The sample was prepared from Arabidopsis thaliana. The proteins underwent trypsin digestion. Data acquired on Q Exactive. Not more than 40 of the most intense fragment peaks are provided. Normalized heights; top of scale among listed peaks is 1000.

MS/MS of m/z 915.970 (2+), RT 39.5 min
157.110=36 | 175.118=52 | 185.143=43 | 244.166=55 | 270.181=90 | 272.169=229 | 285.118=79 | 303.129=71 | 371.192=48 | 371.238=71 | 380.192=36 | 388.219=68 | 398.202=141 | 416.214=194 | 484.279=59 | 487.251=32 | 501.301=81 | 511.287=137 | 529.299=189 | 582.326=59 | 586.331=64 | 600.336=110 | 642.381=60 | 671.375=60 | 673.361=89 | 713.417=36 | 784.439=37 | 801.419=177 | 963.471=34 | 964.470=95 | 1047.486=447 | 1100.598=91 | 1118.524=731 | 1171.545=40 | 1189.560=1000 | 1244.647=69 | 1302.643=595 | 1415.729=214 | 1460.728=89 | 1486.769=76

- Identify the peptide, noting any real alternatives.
  ISGSALLAAMDQSSQVPR (prob. 99%)

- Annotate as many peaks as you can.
  175.118 [y1] | 272.169 [y2] | 371.238 [y3] | 586.331 [y5] | 673.361 [y6] | 801.419 [y7] | 1047.486 [y9] | 1118.524 [y10] | 1189.560 [y11] | 1302.643 [y12] | 1415.729 [y13] | 1486.769 [y14] | 416.214 [b5] | 529.299 [b6] | 642.381 [b7] | 713.417 [b8] | 157.110 [y1-18] | 1171.545 [y11-18] | 398.202 [b5-18] | 511.287 [b6-18] | 388.219 [a5] | 501.301 [a6] | 285.118 [int QSS-18] | 303.129 [int QSS]
Likely also present: GVLVESGSPEEFQLLPK, charge 2, m/z 914.99; its peaks: 244.166 [y2] | 270.181 [b3] | 1100.598 [y9] | 1244.647 [y11] | 1460.728 [y13]